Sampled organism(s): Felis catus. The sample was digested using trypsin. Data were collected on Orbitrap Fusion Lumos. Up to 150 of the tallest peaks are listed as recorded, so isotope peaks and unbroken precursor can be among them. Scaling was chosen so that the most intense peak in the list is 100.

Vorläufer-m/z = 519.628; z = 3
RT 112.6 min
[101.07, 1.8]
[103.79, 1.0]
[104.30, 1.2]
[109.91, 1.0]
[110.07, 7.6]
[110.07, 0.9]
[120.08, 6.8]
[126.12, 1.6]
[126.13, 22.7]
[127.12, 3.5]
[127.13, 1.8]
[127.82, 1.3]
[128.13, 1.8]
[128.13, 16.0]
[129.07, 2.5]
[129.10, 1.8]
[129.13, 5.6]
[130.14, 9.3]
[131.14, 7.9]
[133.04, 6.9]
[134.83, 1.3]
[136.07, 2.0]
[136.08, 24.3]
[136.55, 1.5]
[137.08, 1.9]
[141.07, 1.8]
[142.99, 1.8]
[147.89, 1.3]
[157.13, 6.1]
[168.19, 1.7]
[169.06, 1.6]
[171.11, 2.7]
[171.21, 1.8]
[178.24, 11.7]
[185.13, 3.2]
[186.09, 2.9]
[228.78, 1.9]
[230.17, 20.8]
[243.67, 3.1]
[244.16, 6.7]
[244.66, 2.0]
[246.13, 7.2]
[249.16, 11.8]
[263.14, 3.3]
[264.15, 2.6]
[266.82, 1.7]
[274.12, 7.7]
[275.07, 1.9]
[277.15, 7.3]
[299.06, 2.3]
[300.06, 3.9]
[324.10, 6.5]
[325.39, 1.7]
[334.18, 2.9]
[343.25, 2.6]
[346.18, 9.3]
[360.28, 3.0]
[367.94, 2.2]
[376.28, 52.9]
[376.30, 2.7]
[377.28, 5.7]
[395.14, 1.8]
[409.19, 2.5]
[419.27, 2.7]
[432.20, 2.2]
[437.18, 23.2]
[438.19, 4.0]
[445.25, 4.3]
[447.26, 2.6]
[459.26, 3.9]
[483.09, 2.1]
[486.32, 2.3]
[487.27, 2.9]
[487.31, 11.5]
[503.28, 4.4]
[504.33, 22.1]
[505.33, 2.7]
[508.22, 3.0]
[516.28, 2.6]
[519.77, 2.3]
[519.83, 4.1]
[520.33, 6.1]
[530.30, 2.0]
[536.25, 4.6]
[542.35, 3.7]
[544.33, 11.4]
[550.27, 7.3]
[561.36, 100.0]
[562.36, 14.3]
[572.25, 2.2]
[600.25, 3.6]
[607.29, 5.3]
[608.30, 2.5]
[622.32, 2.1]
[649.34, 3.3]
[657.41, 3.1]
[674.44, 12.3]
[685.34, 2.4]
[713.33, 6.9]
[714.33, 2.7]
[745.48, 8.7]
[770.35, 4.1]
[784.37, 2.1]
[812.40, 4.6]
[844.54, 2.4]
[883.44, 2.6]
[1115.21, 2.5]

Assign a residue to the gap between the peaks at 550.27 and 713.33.
Gap: 163.06 | Match: tyrosine (Y) | Residue mass: 163.06

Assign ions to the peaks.
y1 +K[TMT6plex] 376.28, y2 +Q 504.33, y3 +G 561.36, y4 +I 674.44, y5 +A 745.48, y6 +V 844.54, b2 +LY 277.15, b3 +C[Carbamidomethyl] 437.18, b4 +I 550.27, b5 +Y 713.33, b6 +V 812.40, b7 +A 883.44, y2-H2O 486.32, y2-NH3 487.31, y2-NH3 2+ 244.16, y3-NH3 544.33, y4-NH3 657.41, a2 249.16, a3 409.19, a5 685.34, internal AI-CO 157.13, internal VA 171.11, internal AI 185.13, internal GQ 186.09, internal C[Carbamidomethyl]I-CO 246.13, internal YV 263.14, internal C[Carbamidomethyl]I 274.12, internal YC[Carbamidomethyl] 324.10, internal YVA 334.18, internal IYVA 447.26, internal C[Carbamidomethyl]IYV 536.25, internal YC[Carbamidomethyl]IY 600.25, immonium Q 101.07, immonium C(cam) 133.04, immonium Y 136.08, intact tag 230.17, reporter ion 126.12, reporter ion 126.13, reporter ion 127.12, reporter ion 127.13, reporter ion 128.13, reporter ion 128.13, reporter ion 129.13, reporter ion 130.14, reporter ion 131.14, immonium Y 13C 137.08, y2-NH3 2+ 13C 244.66, y1 13C 377.28, b3 13C 438.19, y3 13C 562.36, b5 13C 714.33

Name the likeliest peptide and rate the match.
1. LYC[Carbamidomethyl]IYVAIGQK[TMT6plex] [near certain, 99%]

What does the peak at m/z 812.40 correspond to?
It is b6 at m/z 812.40: the first 6 residues (LYCIYV), charge 1+.